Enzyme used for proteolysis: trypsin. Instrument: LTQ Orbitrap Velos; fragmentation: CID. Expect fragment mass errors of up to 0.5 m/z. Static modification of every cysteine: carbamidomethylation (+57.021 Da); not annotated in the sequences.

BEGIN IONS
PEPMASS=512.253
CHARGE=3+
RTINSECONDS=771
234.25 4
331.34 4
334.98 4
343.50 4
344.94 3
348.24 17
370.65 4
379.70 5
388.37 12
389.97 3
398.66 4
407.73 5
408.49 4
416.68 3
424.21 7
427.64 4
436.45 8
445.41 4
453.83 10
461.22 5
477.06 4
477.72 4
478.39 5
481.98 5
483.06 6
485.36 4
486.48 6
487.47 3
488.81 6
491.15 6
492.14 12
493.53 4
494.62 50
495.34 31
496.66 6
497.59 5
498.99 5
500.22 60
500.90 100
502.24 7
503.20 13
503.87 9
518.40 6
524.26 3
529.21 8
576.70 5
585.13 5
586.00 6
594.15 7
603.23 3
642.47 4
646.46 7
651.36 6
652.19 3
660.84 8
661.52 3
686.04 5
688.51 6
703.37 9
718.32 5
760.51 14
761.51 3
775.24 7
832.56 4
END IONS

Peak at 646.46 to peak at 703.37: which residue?
That is a gap of 56.91, so it matches glycine (G) (residue mass 57.02).

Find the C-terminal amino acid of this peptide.
Lysine, K.

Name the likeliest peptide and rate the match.
VDKGSSNSGGQGINSK (confident)

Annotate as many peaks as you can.
234.25 y(2) | 348.24 y(3) | 518.40 y(5) | 646.46 y(6) | 703.37 y(7) | 760.51 y(8) | 660.84 y(14)++ | 388.37 b(8)++ | 436.45 b(10)-H2O++ | 500.22 b(11)-H2O++ | 529.21 b(12)-H2O++ or b(12)-NH3++ | 761.51 y(8) M+1

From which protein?
Secreted beta-glucosidase sun1 like protein (HYQ45_017778, A0A8I2Z3C3), residues 153 to 168.

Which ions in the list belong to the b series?
b8.

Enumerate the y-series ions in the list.
y2, y3, y5, y6, y7, y8 and y14.